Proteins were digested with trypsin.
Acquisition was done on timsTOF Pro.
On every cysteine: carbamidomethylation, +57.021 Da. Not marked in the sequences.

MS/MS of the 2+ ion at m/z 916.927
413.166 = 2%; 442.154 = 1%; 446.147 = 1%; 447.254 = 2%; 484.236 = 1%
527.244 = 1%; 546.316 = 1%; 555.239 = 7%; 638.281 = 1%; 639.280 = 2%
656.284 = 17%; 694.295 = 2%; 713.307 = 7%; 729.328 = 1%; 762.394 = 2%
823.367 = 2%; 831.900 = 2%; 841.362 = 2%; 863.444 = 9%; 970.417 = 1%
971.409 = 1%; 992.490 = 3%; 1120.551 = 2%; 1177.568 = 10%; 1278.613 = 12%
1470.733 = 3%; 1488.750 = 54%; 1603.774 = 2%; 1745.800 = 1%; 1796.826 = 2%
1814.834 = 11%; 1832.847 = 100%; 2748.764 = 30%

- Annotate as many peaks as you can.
  * 442.154 = b5
* 447.254 = y5
* 527.244 = a6
* 546.316 = y6
* 555.239 = b6
* 638.281 = b7-H2O
* 656.284 = b7
* 713.307 = b8
* 762.394 = y8
* 823.367 = b9-H2O
* 841.362 = b9
* 863.444 = y9
* 970.417 = b10
* 992.490 = y10
* 1120.551 = y11
* 1177.568 = y12
* 1278.613 = y13
* 1470.733 = y15-H2O
* 1488.750 = y15
* 1603.774 = y16
* 1832.847 = prec

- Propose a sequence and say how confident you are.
  1) GDGDPLTGQETTDVSAAAK (99%)

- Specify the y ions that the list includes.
  y5, y6, y8, y9, y10, y11, y12, y13, y15 and y16.

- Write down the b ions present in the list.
  b5, b6, b7, b8, b9 and b10.

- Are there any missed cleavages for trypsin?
  None were missed.

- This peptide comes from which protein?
  Collagen alpha-1(XII) chain (GSONMT00009859001, A0A060X560, Oncorhynchus mykiss), residues 982 to 1000; the same sequence is also encoded elsewhere (other genes: 2).